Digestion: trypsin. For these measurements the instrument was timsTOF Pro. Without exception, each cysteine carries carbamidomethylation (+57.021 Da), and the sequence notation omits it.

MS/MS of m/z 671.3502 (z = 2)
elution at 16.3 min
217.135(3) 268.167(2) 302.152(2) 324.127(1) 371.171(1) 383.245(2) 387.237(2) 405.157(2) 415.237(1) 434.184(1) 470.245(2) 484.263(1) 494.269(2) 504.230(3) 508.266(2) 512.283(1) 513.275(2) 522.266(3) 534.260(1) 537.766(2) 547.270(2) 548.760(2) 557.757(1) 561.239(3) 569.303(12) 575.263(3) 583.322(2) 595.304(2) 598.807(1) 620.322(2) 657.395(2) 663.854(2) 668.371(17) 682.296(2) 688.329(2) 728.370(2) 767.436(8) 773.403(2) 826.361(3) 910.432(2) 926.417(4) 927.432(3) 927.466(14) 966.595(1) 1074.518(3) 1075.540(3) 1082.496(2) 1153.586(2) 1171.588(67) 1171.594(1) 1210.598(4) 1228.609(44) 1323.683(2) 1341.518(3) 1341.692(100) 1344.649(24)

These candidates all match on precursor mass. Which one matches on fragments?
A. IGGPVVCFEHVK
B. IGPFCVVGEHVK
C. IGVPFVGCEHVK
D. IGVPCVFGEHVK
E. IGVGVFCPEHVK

Which one? B, IGPFCVVGEHVK. Matching b and y ions: 5 for A, 14 for B, 5 for C, 7 for D and 5 for E.

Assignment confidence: confident
Labelled peaks:
b3	268.17
int(GPF)	302.15
int(GEH)	324.13
y3	383.25
a4	387.24
int(PFC)	405.16
b4	415.24
y4-18	494.27
int(PFCV)	504.23
y4	512.28
y9^2	537.77
a5	547.27
b10^2	548.76
y5	569.30
b5	575.26
y6	668.37
y7	767.44
b7	773.40
y8-17	910.43
y8	927.47
y10-18	1153.59
y10	1171.59
y11-18	1210.60
y11	1228.61
prec	1341.69